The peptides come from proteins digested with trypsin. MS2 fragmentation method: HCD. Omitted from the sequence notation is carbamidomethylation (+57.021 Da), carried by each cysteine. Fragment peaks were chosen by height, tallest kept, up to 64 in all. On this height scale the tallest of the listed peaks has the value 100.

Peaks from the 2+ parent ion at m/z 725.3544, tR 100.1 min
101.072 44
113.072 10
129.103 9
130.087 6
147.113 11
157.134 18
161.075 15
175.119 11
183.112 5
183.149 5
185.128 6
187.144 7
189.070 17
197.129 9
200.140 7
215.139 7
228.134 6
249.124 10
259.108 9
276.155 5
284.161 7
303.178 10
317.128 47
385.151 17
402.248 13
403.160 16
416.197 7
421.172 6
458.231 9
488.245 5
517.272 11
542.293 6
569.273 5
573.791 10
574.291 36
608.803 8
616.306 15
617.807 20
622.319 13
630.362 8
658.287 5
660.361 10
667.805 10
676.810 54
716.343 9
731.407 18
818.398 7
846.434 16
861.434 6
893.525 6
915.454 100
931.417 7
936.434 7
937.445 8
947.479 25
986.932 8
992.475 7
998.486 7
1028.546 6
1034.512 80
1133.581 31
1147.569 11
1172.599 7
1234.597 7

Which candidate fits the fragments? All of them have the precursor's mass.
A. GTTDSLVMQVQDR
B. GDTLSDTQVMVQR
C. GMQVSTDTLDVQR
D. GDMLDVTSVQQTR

GMQVSTDTLDVQR (C). Matching the b and y ions to the spectrum gives 2 for A, 3 for B, 13 for C and 2 for D.

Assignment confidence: 0.99
What each peak is:
- immonium Q, 101.072
- a2, 161.075
- y1, 175.119
- b2, 189.070
- y2, 303.178
- b3, 317.128
- y3, 402.248
- b4, 416.197
- y4, 517.272
- y11-H2O++, 622.319
- y5, 630.362
- parent-H2O++, 716.343
- y6, 731.407
- y7, 846.434
- y8, 947.479
- y9, 1034.512
- y10, 1133.581